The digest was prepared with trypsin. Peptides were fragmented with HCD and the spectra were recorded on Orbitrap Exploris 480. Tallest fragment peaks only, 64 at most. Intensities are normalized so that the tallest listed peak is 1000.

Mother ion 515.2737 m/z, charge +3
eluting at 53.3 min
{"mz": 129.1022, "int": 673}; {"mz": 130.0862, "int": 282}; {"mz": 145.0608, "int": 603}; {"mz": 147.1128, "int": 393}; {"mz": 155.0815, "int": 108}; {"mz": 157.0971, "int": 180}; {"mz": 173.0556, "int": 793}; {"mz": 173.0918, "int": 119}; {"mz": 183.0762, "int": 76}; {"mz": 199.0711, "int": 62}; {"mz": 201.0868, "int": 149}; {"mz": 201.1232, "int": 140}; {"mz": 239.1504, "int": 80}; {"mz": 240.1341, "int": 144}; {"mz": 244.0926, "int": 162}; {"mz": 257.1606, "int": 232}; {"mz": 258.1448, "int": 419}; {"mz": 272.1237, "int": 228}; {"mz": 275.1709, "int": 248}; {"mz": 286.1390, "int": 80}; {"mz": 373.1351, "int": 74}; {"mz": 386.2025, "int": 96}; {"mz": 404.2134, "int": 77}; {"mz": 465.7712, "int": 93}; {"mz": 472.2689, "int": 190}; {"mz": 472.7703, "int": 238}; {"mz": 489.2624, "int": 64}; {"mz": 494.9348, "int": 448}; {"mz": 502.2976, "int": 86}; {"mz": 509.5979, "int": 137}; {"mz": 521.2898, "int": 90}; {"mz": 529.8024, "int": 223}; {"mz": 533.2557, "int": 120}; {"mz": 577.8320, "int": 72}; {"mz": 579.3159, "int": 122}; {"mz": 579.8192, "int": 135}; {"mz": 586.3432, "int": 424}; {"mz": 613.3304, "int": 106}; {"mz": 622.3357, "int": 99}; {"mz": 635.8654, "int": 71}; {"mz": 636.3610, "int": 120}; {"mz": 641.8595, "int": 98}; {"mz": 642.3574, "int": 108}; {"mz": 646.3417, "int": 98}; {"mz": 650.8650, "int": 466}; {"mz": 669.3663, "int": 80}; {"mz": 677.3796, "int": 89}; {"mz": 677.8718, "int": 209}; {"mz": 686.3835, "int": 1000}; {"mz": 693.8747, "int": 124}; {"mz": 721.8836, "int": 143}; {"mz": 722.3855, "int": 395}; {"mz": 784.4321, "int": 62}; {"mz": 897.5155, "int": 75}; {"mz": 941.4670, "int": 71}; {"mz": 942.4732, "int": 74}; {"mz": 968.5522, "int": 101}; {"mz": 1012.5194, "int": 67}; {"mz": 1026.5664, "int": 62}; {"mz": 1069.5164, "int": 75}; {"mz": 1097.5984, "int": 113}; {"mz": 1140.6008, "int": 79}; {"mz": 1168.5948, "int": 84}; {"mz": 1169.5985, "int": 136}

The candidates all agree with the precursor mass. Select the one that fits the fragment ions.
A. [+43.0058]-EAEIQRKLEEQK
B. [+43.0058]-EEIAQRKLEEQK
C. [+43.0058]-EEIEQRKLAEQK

Choice A, [+43.0058]-EAEIQRKLEEQK. Matched b and y ions: 14 for A, 10 for B and 6 for C.

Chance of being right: 90%
Marked peaks: 147.1128 y1 +K; 275.1709 y2 +Q; 404.2134 y3 +E; 533.2557 y4 +E; 646.3417 y5 +L; 465.7712 y7++ +RK; 529.8024 y8++ +Q; 586.3432 y9++ +I; 650.8650 y10++ +E; 686.3835 y11++ +A; 173.0556 b1 +[+43.0058]-E; 244.0926 b2 +A; 373.1351 b3 +E; 1140.6008 b9; 129.1022 y1-H2O; 130.0862 y1-NH3; 257.1606 y2-H2O; 258.1448 y2-NH3; 386.2025 y3-H2O; 521.2898 y8-NH3++; 577.8320 y9-NH3++; 641.8595 y10-H2O++; 642.3574 y10-NH3++; 677.3796 y11-H2O++; 677.8718 y11-NH3++; 145.0608 a1; 509.5979 precursor-NH3+++; 173.0918 internal AE-CO; 183.0762 internal AE-H2O; 201.0868 internal AE